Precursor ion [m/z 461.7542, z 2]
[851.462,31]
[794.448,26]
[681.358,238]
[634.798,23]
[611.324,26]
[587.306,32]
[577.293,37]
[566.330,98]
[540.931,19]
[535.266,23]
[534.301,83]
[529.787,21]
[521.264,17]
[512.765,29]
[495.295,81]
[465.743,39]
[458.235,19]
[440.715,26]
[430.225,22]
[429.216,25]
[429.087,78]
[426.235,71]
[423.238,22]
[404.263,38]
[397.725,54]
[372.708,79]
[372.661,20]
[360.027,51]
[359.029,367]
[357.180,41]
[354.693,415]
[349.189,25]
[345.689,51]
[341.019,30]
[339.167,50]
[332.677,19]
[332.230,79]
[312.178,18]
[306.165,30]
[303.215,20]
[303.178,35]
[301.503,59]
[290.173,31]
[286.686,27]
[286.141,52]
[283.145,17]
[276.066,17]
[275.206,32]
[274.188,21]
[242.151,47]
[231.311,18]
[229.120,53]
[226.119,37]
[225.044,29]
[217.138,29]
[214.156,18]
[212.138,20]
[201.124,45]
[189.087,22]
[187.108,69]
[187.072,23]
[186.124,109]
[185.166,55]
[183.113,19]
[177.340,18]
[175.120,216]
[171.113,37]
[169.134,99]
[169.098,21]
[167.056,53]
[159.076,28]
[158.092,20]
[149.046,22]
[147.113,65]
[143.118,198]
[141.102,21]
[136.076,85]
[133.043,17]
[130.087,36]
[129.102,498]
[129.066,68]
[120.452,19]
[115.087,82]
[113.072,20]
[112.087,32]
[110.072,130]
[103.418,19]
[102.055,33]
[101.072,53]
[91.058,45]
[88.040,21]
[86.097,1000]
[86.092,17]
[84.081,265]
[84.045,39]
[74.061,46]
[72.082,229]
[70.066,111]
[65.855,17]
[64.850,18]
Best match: AGIDAYGKK
Assignment confidence: 99%
Mods: none | Theoretical neutral mass: 921.4920 Da | Explained intensity: 43% | Bonds covered: 8 of 8 | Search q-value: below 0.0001
Fragment assignments: y1 147.113; y2 275.206; y3 332.230; y4 495.295; y5 566.330; y6 681.358; y7 794.448; y7++ 397.725; y8 851.462; y8++ 426.235; b2 129.066; b3 242.151; b4 357.180; y1-H2O 129.102; y1-NH3 130.087; b4-H2O 339.167; a2 101.072; a3 214.156; internal GID 286.141; internal YGK 349.189; imm K-NH3 84.081; imm L/I 86.097; imm D 88.040; imm Y 136.076

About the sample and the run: Sample from Streptomyces peucetius subsp. caesius. enzyme=trypsin. Fragmentation by HCD; spectra measured on Q Exactive HF.